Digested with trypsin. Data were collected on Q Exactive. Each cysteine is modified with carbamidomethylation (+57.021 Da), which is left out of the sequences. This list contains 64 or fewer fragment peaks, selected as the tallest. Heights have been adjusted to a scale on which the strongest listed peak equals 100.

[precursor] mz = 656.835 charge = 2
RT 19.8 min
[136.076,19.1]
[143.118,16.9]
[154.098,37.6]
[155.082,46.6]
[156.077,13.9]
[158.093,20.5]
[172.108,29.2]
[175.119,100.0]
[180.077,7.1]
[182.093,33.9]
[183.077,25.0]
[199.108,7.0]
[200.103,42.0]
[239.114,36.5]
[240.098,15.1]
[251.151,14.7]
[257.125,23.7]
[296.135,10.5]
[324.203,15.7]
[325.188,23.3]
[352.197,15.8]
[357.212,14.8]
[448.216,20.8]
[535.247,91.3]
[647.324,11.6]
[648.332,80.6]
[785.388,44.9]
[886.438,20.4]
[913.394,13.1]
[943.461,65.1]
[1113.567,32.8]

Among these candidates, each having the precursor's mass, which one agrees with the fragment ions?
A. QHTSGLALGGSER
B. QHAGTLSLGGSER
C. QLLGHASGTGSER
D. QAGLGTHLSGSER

Candidate D.

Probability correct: 0.99
Ion assignments: y1 at 175.119 | y4 at 448.216 | y5 at 535.247 | y6 at 648.332 | y7 at 785.388 | y8 at 886.438 | y9 at 943.461 | y11 at 1113.567 | b2 at 200.103 | b3 at 257.125 | y1-NH3 at 158.093 | b2-H2O at 182.093 | b2-NH3 at 183.077 | b3-H2O at 239.114 | b3-NH3 at 240.098 | b4-H2O at 352.197 | b7-H2O at 647.324 | a2 at 172.108 | int(HL) at 251.151 | int(GTH) at 296.135